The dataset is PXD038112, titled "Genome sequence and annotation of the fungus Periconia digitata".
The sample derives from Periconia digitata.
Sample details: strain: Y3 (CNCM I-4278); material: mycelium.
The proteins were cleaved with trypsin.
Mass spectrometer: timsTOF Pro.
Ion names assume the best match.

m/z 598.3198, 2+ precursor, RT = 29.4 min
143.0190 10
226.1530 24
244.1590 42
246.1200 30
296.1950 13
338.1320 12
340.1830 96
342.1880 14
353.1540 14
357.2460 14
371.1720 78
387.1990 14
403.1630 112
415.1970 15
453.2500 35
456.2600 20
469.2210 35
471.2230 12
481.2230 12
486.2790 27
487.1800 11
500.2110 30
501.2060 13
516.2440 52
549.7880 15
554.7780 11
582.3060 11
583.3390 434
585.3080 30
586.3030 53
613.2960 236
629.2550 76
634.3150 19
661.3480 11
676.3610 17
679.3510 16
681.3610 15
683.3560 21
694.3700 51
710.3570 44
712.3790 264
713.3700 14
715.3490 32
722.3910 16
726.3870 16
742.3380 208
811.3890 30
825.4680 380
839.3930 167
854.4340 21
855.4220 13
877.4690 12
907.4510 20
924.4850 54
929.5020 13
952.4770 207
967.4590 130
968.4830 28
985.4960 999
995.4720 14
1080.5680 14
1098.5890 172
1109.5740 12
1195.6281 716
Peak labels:
226.15	y2-18
244.16	y2
340.18	int(LEP)
357.25	y3
371.17	b3
403.16	int(C[Carbamidomethyl]LE)
500.21	int(C[Carbamidomethyl]LEP)
516.24	int(IC[Carbamidomethyl]LE)
549.79	y9^2
583.34	y5
613.30	b5
694.37	y6-18
710.36	b6
712.38	y6
825.47	y7
839.39	b7
924.49	a8
952.48	b8
968.48	y8-17
985.50	y8
1080.57	y9-18
1098.59	y9
1195.63	p
Possible peptides:
  PIC[Carbamidomethyl]LEPELPK (firm)
PTMs: carbamidomethylation on C3
Chemical formula: C54H90N12O16S
Explained intensity: 79%
Cleavages seen: 8 of 9
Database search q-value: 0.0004
Source protein: NADH:flavin oxidoreductase/NADH oxidase N-terminal domain-containing protein (PDIGIT_LOCUS1247, A0A9W4XPU7)
Position in protein: 348-357